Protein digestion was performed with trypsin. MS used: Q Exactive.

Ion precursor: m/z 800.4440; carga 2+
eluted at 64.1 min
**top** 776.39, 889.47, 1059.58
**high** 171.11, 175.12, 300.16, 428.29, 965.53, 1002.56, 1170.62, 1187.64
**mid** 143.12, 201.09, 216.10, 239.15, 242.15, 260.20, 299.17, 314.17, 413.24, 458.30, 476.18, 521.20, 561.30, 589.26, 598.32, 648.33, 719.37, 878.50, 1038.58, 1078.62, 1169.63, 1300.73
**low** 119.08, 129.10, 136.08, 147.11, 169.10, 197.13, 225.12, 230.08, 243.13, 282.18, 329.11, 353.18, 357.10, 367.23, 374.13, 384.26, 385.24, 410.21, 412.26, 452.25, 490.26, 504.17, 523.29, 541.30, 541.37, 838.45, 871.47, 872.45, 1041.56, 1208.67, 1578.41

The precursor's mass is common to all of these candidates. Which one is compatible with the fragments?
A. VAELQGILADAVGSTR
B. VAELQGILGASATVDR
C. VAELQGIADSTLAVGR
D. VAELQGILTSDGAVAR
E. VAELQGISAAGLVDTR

Candidate B. For the b and y ions, the match counts are 12 for A, 16 for B, 11 for C, 12 for D and 12 for E.

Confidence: very strong
Peak assignments:
y11	1059.58
y9	889.47
y8	776.39
y12	1187.64
b3	300.16
y10	1002.56
b2	171.11
y12-NH3	1170.62
y1	175.12
y6	648.33
y7	719.37
y13	1300.73
int. LQG	299.17
a2	143.12
y12-H2O	1169.63
int. LQ	242.15
int. GAS	216.10
int. AEL	314.17
int. AE	201.09
b4	413.24
y5	561.30
b6	598.32
y9-NH3	872.45
y4	490.26
a4	385.24
b5	541.30
y9-H2O	871.47
int. EL	243.13
int. EL-H2O	225.12
b5-H2O	523.29
y11-H2O	1041.56
int. LQGI	412.26